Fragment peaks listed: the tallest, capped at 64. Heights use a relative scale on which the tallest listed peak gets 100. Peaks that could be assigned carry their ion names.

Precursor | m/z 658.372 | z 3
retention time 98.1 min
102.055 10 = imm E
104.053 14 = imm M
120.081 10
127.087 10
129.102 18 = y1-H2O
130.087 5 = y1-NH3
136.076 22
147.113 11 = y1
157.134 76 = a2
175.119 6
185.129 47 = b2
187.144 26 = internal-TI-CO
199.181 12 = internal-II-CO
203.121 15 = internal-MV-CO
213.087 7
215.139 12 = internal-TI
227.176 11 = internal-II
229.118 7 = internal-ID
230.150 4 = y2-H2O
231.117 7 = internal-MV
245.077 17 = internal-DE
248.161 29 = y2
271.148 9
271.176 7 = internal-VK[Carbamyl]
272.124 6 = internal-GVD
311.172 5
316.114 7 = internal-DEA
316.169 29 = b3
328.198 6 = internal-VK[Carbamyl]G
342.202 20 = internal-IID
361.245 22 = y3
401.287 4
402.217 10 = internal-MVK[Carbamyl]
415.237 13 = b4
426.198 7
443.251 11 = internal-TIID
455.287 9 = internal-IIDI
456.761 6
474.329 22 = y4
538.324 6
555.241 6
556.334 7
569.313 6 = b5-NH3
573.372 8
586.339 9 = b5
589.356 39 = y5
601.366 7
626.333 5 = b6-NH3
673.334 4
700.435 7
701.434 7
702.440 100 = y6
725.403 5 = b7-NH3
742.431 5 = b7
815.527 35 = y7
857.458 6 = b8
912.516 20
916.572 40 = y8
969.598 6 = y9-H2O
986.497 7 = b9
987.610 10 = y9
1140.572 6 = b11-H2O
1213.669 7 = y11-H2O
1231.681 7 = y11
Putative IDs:
* AIMVK[Carbamyl]GVDEATIIDILTK, very strong, 98%
PTMs: carbamylation on K5; Calculated mass: 1972.0915 Da; Share of listed intensity explained: 83%; Source protein: Annexin A1 (ANXA1, P04083); Position in protein: 54-71; Observed mass: 1972.094 Da

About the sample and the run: Sample: Homo sapiens. Proteolysis was carried out with trypsin. The fragments were produced by HCD.